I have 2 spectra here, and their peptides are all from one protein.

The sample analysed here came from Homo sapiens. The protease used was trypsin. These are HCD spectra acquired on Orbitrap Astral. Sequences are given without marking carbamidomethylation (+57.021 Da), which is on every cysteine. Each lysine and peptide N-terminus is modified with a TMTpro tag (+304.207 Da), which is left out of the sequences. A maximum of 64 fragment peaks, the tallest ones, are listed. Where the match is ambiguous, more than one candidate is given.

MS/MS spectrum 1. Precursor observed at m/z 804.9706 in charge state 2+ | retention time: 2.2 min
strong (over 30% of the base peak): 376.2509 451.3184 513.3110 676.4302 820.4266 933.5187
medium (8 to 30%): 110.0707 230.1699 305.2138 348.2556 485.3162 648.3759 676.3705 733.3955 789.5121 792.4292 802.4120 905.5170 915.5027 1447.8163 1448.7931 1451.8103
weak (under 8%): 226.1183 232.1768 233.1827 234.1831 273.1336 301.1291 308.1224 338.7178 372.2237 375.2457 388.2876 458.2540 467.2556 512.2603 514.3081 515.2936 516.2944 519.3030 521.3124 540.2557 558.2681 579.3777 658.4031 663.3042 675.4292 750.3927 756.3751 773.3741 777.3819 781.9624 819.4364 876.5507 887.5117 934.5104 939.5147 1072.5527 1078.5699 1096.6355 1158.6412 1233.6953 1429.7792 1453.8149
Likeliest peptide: AHYGSLPQK
Est. probability: 99%
Annotated peaks: 451.3184 y1; 579.3777 y2; 676.4302 y3; 789.5121 y4; 876.5507 y5; 1096.6355 y7; 1233.6953 y8; 376.2509 b1; 513.3110 b2; 676.3705 b3; 733.3955 b4; 820.4266 b5; 933.5187 b6; 467.2556 b6 2+; 1158.6412 b8; 802.4120 b5-H2O; 915.5027 b6-H2O; 458.2540 b6-H2O 2+; 348.2556 a1; 485.3162 a2; 648.3759 a3; 792.4292 a5; 905.5170 a6; 226.1183 int(PQ); 273.1336 int(HY-CO); 301.1291 int(HY); 308.1224 int(YGS); 110.0707 imm(H); 305.2138 tag ion

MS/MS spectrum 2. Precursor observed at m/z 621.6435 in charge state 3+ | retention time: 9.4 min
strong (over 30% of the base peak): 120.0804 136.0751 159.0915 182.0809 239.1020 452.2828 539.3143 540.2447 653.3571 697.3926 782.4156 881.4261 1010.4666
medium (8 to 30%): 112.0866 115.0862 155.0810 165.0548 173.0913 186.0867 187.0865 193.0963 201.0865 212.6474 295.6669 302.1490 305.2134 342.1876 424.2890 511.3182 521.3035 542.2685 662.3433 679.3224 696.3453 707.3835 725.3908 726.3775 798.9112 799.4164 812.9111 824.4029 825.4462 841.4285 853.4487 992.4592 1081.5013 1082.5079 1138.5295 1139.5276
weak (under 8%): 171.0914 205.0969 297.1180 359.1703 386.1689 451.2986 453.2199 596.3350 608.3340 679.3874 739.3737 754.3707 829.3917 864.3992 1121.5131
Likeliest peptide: FSWGAEGQRPGFGY
Est. probability: 99%
Annotated peaks: 182.0809 y1; 239.1020 y2; 386.1689 y3; 540.2447 y5; 696.3453 y6; 824.4029 y7; 881.4261 y8; 1010.4666 y9; 1081.5013 y10; 1138.5295 y11; 452.2828 b1; 539.3143 b2; 725.3908 b3; 782.4156 b4; 853.4487 b5; 662.3433 b9 2+; 739.3737 b11 2+; 812.9111 b12 2+; 841.4285 b13 2+; 679.3224 y6-NH3; 864.3992 y8-NH3; 992.4592 y9-H2O; 521.3035 b2-H2O; 707.3835 b3-H2O; 424.2890 a1; 511.3182 a2; 697.3926 a3; 155.0810 int(PG); 173.0913 int(AE-CO); 186.0867 int(GQ); 201.0865 int(AE); 205.0969 int(GF); 302.1490 int(PGF); 342.1876 int(GQR); 359.1703 int(PGFG); 112.0866 imm(R-NH3); 120.0804 imm(F); 136.0751 imm(Y); 159.0915 imm(W); 305.2134 tag ion; 1082.5079 y10 isotope

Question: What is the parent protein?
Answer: Myelin basic protein (MBP, P02686).

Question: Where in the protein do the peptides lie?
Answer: AHYGSLPQK (201-209), FSWGAEGQRPGFGY (248-261).

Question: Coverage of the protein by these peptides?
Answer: Residue count: 23 covered of 304 total (8%).